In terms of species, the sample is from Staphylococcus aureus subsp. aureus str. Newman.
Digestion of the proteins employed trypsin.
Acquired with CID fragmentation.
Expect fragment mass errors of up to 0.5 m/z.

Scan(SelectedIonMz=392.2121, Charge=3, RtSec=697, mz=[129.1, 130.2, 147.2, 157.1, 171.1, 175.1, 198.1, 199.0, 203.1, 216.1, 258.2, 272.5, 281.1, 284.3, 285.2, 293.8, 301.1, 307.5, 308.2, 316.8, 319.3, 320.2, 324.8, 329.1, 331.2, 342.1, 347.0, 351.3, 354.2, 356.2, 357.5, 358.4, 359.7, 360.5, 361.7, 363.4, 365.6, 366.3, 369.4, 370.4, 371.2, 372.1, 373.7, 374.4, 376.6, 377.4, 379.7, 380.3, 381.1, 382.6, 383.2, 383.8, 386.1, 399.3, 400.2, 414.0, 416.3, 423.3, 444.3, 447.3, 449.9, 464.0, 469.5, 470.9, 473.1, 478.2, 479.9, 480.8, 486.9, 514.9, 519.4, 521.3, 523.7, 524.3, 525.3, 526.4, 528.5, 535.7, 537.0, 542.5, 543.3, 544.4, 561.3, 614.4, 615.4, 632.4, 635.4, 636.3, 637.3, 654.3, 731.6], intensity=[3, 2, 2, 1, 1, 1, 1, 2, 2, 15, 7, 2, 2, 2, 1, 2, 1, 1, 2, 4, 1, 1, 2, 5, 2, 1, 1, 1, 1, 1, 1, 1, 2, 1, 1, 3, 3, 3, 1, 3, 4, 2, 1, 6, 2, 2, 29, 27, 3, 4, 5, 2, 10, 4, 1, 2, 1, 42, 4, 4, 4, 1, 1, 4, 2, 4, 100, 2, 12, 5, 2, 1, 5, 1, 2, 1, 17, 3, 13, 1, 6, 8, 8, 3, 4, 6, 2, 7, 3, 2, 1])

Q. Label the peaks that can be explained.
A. 147.2 [y1], 203.1 [b2], 284.3 [y2], 316.8 [y5++], 444.3 [b4], 447.3 [y3], 486.9 [y8++], 561.3 [y4], 614.4 [b6], 632.4 [y5]

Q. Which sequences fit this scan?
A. SDKIVANYHK (confident, 99%)